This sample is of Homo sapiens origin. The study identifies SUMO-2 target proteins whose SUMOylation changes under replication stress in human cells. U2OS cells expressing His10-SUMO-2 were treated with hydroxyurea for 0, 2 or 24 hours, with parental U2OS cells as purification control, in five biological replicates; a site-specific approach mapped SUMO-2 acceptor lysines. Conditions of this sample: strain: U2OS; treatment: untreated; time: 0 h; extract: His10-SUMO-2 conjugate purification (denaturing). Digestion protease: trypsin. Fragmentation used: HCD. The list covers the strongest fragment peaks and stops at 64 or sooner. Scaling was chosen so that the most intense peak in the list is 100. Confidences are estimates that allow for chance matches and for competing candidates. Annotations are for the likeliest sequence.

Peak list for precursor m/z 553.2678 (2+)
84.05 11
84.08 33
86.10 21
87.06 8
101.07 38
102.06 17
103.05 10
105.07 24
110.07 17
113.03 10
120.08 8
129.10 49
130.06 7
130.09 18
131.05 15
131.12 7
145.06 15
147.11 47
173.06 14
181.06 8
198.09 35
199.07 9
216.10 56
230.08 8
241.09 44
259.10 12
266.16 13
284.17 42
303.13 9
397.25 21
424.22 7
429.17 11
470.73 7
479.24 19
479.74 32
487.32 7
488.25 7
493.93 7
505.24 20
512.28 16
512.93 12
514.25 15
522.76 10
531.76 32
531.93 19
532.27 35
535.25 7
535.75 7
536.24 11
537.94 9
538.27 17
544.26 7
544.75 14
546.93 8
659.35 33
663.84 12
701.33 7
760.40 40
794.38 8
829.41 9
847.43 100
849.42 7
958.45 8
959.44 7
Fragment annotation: 84.05 immonium Q-NH3; 84.08 immonium K-NH3; 86.10 immonium L/I; 101.07 immonium Q; 103.05 a1; 110.07 immonium H; 120.08 immonium F; 129.10 y1-H2O; 130.09 y1-NH3; 131.05 b1; 147.11 y1; 198.09 int. QS-H2O; 216.10 int. QS; 241.09 b2-H2O; 259.10 b2; 266.16 y2-H2O; 284.17 y2; 397.25 y3; 424.22 y7++; 429.17 b4-H2O; 479.24 y8-H2O++; 479.74 y8-NH3++; 488.25 y8++; 512.28 y4; 544.26 precursor-H2O++; 544.75 precursor-NH3++; 659.35 y5; 760.40 y6; 829.41 y7-H2O; 847.43 y7
First choice: [+43.0058]-SQSTFDIHK
Probability correct: 99%
Other possibilities: none in contention
Chemical formula: C47H72N14O17; Error: +1.0 ppm; Matched intensity: 66%; Backbone bonds with an ion: 8 of 8; Protein match: Chromodomain-helicase-DNA-binding protein 8 (CHD8, Q9HCK8); Protein's organism: Homo sapiens; Observed mass: 1104.521 Da; Order not fixed by the main ion series: none